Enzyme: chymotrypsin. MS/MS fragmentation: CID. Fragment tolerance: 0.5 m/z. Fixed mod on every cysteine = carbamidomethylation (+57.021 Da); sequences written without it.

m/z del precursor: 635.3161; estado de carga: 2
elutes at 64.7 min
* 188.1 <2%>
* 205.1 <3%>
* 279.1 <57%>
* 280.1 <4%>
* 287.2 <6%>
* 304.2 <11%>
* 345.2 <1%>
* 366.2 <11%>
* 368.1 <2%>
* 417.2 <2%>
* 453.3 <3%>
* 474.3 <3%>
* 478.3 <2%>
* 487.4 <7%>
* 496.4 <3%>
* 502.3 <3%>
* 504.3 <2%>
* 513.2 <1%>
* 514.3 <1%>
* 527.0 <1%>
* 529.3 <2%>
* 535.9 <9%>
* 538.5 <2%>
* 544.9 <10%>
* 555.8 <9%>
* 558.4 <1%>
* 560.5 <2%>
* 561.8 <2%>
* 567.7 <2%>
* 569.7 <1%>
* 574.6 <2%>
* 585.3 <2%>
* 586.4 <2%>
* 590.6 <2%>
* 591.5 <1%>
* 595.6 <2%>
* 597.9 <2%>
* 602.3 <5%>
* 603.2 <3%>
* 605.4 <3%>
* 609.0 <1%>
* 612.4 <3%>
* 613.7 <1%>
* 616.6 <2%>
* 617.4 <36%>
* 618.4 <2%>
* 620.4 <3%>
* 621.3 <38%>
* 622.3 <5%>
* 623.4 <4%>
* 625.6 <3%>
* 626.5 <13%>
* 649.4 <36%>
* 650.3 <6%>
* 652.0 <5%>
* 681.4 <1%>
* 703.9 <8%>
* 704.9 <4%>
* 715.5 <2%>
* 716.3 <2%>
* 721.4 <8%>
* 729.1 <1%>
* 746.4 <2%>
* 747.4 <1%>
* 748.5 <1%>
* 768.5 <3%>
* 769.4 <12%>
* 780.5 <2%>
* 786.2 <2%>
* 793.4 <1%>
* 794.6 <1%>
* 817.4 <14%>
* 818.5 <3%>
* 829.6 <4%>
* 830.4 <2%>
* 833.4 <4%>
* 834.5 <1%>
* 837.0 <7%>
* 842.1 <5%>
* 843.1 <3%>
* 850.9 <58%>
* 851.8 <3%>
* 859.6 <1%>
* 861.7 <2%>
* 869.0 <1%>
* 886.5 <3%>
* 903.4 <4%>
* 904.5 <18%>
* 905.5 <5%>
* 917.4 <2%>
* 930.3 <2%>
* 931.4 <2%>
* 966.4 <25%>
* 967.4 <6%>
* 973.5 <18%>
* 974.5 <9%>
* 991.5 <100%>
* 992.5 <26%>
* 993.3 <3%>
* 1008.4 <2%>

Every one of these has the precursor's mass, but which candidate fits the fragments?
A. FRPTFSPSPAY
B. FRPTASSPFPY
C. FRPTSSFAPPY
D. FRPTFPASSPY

D.

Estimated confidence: 0.99
Explained peaks: y2 (279.1), b2-NH3 (287.2), b2 (304.2), y3 (366.2), y4 (453.3), a4 (474.3), b4 (502.3), b10-H2O 2+ (535.9), b10 2+ (544.9), y6 (621.3), y6 iso1 (622.3), precursor-H2O 2+ (626.5), b5 (649.4), b5 iso1 (650.3), y7 (768.5), b7 (817.4), b7 iso1 (818.5), b8-H2O (886.5), b8 (904.5), b8 iso1 (905.5), y9 (966.4), y9 iso1 (967.4), b9-H2O (973.5), b9 (991.5), b9 iso1 (992.5)